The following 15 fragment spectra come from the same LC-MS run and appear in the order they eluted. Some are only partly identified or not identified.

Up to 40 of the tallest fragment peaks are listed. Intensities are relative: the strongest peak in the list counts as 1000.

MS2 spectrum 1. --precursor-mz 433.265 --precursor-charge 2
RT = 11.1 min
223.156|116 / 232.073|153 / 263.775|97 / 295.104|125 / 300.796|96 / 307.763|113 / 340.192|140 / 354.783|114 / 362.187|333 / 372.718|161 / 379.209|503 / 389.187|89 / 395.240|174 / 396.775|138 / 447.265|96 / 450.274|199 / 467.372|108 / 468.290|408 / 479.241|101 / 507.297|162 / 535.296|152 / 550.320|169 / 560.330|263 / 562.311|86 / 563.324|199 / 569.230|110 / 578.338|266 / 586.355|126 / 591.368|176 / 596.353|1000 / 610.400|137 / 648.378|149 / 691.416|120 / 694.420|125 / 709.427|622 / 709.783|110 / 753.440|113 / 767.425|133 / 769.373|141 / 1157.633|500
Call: GVIQHLAK
Match confidence: probable, 95%
Bond coverage: 5 of 7
Fragment ions:
mz,ion
596.353,y(5)
709.427,y(6)
379.209,int(IQH)
468.290,y(4)
507.297,a(5)
535.296,b(5)
648.378,b(6)

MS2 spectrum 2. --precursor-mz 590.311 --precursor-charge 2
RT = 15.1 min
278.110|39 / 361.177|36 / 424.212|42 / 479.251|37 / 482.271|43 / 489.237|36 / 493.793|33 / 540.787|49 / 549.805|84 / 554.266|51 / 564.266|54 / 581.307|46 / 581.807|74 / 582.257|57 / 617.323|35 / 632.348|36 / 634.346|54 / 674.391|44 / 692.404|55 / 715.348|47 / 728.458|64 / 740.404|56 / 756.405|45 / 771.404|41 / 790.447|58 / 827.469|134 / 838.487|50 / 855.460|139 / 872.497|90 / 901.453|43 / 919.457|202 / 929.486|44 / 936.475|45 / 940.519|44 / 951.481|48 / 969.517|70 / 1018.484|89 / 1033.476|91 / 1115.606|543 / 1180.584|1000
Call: EIM(+15.99)RPLYNK
Match confidence: likely, 80%
Fragment ions:
mz,ion
919.457,b(7)
855.460,b(7)-CH4SO
790.447,y(6)
634.346,y(5)
581.307,precursor-H2O²⁺
756.405,b(6)
901.453,b(7)-H2O
424.212,y(3)
617.323,y(5)-NH3

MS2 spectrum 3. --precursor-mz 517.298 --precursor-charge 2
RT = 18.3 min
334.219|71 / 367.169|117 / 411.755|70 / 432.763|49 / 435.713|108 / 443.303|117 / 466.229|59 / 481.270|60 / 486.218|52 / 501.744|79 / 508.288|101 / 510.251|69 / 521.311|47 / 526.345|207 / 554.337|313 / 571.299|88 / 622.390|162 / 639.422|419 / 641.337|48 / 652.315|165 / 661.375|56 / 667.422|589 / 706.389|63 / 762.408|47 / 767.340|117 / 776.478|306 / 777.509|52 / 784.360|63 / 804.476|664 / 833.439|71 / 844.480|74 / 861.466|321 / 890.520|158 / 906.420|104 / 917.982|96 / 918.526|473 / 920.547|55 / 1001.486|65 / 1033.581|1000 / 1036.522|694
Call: no reliable match

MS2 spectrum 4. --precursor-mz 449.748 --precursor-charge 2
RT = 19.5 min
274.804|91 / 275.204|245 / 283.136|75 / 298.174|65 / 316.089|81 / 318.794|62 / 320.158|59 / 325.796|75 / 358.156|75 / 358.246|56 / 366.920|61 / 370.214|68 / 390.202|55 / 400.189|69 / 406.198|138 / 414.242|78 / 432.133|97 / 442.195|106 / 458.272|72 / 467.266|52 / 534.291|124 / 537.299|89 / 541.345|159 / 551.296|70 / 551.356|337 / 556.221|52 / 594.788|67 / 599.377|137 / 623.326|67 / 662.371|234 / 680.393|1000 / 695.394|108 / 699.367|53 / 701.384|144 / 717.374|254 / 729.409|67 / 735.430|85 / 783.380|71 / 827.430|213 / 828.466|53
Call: AFELYKK
Match confidence: possible, 55%
Fragment ions:
mz,ion
680.393,y(5)
551.356,y(4)
275.204,y(2)
406.198,int(ELY)
534.291,int(ELYK)
414.242,y(6)²⁺
320.158,a(3)
390.202,int(FEL)

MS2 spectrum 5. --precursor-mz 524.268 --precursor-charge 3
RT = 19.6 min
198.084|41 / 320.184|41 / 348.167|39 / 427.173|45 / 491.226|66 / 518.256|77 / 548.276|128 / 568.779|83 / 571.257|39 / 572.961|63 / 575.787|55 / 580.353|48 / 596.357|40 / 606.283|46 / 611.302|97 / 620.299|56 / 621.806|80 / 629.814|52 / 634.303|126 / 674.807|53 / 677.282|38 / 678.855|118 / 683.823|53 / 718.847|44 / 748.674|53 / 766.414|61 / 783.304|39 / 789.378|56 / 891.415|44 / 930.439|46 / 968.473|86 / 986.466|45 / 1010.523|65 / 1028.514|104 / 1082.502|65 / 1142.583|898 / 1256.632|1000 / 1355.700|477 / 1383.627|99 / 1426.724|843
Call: GSAVNPVLREGNSDR
Match confidence: probable, 90%
Bond coverage: 6 of 14
Fragment ions:
mz,ion
1256.632,y(11)
1142.583,y(10)
1426.724,y(13)
1355.700,y(12)
1028.514,y(9)-NH3
518.256,precursor-H2O³⁺
491.226,y(4)
620.299,y(11)-NH3²⁺
198.084,b(3)-H2O
677.282,y(6)

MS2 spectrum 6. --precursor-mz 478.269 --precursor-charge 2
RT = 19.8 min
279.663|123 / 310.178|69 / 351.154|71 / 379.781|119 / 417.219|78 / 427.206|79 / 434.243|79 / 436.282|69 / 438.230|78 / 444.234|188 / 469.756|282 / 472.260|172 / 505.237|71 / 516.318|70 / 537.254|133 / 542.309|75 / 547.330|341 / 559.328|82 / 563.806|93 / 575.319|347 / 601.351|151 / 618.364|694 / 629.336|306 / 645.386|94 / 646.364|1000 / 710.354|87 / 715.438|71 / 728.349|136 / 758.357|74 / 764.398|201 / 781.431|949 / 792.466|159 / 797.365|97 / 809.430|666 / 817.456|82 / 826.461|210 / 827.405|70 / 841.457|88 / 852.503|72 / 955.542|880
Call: RFGTLAYK
Match confidence: unlikely, 30%
Fragment ions:
mz,ion
646.364,b(6)
781.431,y(7)-H2O
955.542,precursor
809.430,b(7)
575.319,b(5)
629.336,b(6)-NH3
469.756,precursor-NH3²⁺
444.234,b(4)-H2O
310.178,y(2)

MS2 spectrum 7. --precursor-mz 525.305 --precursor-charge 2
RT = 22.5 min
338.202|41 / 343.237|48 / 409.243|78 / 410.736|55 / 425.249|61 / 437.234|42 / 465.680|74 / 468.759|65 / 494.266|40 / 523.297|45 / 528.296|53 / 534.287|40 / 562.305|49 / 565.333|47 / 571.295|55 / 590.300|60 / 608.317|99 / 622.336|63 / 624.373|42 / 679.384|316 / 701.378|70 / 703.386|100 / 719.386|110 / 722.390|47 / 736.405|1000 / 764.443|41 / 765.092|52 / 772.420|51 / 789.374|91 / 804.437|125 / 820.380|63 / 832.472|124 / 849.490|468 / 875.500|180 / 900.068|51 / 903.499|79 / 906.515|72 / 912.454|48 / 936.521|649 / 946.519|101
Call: LSIGGGRYVK
Match confidence: confident, 98%
Bond coverage: 7 of 9
Fragment ions:
mz,ion
736.405,y(7)
936.521,y(9)
849.490,y(8)
679.384,y(6)
875.500,a(9)
804.437,b(8)
719.386,y(7)-NH3
903.499,b(9)
409.243,y(3)
468.759,y(9)²⁺
425.249,y(8)²⁺

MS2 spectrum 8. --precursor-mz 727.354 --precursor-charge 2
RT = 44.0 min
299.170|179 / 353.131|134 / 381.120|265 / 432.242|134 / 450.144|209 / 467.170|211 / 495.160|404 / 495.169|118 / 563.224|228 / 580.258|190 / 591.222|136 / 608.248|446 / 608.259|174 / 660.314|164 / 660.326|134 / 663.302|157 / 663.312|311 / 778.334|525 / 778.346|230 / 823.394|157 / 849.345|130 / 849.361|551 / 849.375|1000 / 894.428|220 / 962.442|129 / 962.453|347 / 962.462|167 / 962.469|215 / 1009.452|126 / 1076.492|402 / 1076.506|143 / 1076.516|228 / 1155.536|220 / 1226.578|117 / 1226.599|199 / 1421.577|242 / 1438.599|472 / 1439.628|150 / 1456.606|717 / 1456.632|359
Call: NLAFNAYADNNVK
Match confidence: probable, 90%
Bond coverage: 5 of 12
Fragment ions:
mz,ion
1155.536,y(10)
894.428,y(8)
299.170,b(3)
823.394,y(7)
660.326,y(6)
962.442,b(9)-H2O
1226.578,y(11)

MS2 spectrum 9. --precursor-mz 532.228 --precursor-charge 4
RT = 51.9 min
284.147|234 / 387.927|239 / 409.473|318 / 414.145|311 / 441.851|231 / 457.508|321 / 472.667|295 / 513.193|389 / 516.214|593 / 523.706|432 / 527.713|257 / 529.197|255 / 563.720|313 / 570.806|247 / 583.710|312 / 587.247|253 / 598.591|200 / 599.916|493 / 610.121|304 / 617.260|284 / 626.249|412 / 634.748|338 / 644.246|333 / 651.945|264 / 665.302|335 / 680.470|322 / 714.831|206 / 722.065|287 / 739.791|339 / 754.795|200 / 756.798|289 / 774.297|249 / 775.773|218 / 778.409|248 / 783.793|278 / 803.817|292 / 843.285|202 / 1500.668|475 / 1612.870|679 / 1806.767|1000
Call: none found

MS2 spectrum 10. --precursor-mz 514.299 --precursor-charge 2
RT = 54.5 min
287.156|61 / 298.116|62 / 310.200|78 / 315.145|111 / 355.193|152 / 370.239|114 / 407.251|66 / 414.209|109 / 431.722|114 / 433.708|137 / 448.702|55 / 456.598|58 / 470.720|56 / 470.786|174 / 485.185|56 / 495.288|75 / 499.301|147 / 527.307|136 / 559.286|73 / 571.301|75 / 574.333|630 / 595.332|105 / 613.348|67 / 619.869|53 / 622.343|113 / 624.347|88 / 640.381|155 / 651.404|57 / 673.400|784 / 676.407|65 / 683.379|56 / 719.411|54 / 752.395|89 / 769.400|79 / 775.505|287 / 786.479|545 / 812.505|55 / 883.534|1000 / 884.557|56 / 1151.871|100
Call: unidentified

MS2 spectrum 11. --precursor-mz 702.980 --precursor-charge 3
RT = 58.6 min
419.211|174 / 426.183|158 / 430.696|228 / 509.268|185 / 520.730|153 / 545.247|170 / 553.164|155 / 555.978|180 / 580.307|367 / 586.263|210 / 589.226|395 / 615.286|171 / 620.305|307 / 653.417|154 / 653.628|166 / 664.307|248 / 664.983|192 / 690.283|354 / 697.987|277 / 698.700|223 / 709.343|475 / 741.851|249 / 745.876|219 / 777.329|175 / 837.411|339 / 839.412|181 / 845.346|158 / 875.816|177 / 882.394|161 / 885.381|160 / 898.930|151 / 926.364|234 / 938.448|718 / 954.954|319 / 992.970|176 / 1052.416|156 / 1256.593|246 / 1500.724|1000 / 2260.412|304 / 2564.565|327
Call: SASVDM(+15.99)PFNGFTQEAYAQK
Match confidence: probable, 90%
Bond coverage: 7 of 18
Fragment ions:
mz,ion
1500.724,y(13)
938.448,y(8)
709.343,y(6)
589.226,b(6)-H2O
580.307,y(5)
837.411,y(7)
741.851,y(13)-H2O²⁺
664.307,int(PFNGFT)
1256.593,y(11)
509.268,y(4)
419.211,y(7)²⁺

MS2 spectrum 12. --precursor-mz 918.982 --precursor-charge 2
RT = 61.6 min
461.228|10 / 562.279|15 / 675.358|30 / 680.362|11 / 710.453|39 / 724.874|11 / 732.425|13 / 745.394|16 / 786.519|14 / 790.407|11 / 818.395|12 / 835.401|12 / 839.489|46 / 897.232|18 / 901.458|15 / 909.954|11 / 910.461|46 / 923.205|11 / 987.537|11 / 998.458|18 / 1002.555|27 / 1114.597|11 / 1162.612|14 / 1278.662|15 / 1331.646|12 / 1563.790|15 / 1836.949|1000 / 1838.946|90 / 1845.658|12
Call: VLRDLIEYC(+57.02)LTEGQK
Match confidence: probable, 90%
Bond coverage: 6 of 14
Fragment ions:
mz,ion
1836.949,precursor
910.461,precursor-NH3²⁺
839.489,b(7)
710.453,b(6)
675.358,y(6)
1002.555,b(8)
998.458,y(8)
562.279,y(5)
1162.612,b(9)
835.401,y(7)
909.954,precursor-H2O²⁺
680.362,b(11)-NH3²⁺
461.228,y(4)

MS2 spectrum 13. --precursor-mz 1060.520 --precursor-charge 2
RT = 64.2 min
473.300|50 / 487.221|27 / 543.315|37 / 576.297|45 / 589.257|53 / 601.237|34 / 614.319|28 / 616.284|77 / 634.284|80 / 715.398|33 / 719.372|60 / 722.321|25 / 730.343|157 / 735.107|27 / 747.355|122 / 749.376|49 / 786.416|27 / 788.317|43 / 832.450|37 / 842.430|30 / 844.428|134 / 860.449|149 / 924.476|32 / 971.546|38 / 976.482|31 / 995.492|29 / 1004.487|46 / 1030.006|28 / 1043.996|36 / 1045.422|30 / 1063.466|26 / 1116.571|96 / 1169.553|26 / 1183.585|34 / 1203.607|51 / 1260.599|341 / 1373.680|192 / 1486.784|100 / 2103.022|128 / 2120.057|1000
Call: GNTFDVLIGSGNTEGNAVVQK
Match confidence: probable, 90%
Bond coverage: 9 of 20
Fragment ions:
mz,ion
1260.599,y(13)
1373.680,y(14)
730.343,b(7)-NH3
860.449,b(8)
844.428,y(8)
747.355,b(7)
1486.784,y(15)
1116.571,y(11)
634.284,b(6)
616.284,b(6)-H2O
1203.607,y(12)
473.300,y(4)
1004.487,b(10)
832.450,a(8)
715.398,y(7)
924.476,y(18)²⁺
842.430,b(8)-H2O

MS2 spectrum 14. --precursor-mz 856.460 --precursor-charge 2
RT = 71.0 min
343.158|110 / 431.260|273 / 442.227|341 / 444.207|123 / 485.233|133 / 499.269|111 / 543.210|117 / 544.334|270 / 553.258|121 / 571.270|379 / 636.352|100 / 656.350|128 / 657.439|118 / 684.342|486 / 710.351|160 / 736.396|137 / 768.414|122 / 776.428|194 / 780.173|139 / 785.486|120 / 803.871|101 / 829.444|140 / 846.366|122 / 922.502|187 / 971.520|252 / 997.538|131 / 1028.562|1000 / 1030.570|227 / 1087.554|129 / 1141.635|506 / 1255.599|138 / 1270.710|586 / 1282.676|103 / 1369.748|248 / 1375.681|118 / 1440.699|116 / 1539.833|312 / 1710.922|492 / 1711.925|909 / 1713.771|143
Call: GDLGVEIGDAQLIGVQK
Match confidence: probable, 90%
Bond coverage: 7 of 16
Fragment ions:
mz,ion
1028.562,y(10)
1711.925,precursor
1270.710,y(12)
1141.635,y(11)
571.270,b(6)
442.227,b(5)
431.260,y(4)
1369.748,y(13)
553.258,b(6)-H2O
785.486,y(7)
657.439,y(6)
343.158,b(4)

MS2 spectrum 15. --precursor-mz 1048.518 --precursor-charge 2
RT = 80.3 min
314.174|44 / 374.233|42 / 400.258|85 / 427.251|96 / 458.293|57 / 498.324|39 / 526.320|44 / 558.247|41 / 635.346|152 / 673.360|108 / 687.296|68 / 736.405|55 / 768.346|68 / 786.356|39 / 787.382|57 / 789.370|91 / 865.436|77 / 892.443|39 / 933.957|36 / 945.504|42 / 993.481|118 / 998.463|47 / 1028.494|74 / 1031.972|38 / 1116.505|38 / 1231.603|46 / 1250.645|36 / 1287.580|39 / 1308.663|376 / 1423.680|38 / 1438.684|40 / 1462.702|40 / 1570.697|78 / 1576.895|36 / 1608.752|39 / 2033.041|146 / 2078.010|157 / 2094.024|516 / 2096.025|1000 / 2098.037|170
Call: LAELVM(+15.99)DPAFQETFNLNK
Match confidence: confident, 99%
Bond coverage: 11 of 17
Fragment ions:
mz,ion
2096.025,precursor
1308.663,y(11)
635.346,y(5)
993.481,y(8)
673.360,b(6)
427.251,b(4)
1570.697,y(13)
865.436,y(7)
736.405,y(6)
1231.603,b(11)
526.320,b(5)
314.174,b(3)
374.233,y(3)
1608.752,b(14)
498.324,a(5)
1423.680,y(12)

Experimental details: Protease: trypsin. Acquisition was done on timsTOF Pro.